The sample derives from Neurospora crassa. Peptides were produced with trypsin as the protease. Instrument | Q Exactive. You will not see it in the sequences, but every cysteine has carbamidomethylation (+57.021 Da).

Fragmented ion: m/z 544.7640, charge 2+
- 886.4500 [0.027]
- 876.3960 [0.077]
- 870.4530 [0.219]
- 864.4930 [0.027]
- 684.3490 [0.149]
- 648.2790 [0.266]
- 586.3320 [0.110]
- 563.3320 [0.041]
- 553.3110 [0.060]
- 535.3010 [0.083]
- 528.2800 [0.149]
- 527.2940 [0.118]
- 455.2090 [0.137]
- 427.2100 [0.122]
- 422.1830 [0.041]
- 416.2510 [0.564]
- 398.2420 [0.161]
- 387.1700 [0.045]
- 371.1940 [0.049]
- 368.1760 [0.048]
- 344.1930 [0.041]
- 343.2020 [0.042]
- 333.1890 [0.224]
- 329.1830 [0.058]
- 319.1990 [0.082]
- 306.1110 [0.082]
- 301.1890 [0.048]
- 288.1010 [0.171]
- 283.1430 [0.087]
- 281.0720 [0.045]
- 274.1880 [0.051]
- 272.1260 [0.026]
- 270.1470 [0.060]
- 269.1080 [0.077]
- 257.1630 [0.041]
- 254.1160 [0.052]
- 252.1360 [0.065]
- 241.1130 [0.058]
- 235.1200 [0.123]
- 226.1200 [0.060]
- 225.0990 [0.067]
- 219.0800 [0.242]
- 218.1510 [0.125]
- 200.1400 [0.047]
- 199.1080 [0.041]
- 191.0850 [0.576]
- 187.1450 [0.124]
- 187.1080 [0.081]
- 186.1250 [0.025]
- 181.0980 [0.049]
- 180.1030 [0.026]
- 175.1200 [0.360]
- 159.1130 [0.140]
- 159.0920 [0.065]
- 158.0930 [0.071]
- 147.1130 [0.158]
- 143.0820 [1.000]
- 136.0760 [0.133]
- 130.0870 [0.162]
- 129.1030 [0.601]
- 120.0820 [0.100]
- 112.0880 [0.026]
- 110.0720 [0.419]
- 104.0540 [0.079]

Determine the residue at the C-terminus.
Lysine (K).

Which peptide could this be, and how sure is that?
SMSVMHPTAK [secure]

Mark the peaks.
y1+ = 147.1130, y2+ = 218.1510, y3+ = 319.1990, y4+ = 416.2510, y5+ = 553.3110, y6+ = 684.3490, y8+ = 870.4530, b2+ = 219.0800, b3+ = 306.1110, y1-H2O+ = 129.1030, y1-NH3+ = 130.0870, y2-H2O+ = 200.1400, y3-H2O+ = 301.1890, y4-H2O+ = 398.2420, y5-H2O+ = 535.3010, b3-H2O+ = 288.1010, b4-H2O+ = 387.1700, a2+ = 191.0850, internal-SV-CO = 159.1130, internal-PT-H2O = 181.0980, internal-SV = 187.1080, internal-PT = 199.1080, internal-HP = 235.1200, internal-MH-CO = 241.1130, internal-PTA-H2O = 252.1360, internal-MH = 269.1080, internal-PTA = 270.1470, internal-VMH = 368.1760, internal-SVMH = 455.2090, immonium M = 104.0540, immonium H = 110.0720

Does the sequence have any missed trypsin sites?
There are none.